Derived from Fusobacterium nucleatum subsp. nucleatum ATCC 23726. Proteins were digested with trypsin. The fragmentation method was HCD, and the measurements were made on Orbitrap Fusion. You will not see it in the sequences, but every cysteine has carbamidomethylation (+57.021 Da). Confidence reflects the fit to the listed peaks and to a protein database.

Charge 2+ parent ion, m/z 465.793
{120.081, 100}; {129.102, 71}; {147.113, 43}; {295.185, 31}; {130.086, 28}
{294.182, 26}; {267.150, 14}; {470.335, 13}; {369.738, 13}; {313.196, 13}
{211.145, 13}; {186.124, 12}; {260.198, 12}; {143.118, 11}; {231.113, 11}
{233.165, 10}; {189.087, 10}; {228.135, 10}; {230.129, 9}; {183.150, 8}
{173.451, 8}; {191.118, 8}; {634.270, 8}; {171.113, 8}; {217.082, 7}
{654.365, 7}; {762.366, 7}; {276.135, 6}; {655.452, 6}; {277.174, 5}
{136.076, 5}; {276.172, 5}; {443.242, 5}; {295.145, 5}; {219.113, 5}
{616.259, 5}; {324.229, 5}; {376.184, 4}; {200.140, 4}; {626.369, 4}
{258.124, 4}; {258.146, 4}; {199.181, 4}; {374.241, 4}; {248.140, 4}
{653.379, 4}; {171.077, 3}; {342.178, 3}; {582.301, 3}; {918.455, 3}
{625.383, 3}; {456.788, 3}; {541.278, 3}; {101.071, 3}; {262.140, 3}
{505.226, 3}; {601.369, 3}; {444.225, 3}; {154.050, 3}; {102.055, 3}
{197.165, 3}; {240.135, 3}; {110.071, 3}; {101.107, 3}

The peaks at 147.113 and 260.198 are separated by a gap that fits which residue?
With a residue mass of 113.084, leucine or isoleucine (L/I) matches the gap of 113.085.

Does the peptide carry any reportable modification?
None to report.

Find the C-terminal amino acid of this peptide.
Lysine, K.

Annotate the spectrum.
147.113 (y1); 260.198 (y2); 470.335 (y4); 655.452 (y6); 276.135 (b2); 129.102 (y1-H2O); 130.086 (y1-NH3); 258.124 (b2-H2O); 443.242 (b4-H2O); 444.225 (b4-NH3); 541.278 (b5-NH3); 653.379 (b6-H2O); 654.365 (b6-NH3); 101.071 (a1); 248.140 (a2); 456.788 (p-H2O++); 324.229 (int(PII)); 101.107 (imm. K); 120.081 (imm. F)

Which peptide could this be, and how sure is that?
QFGKPIIK, very likely, 95%

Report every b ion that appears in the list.
b2.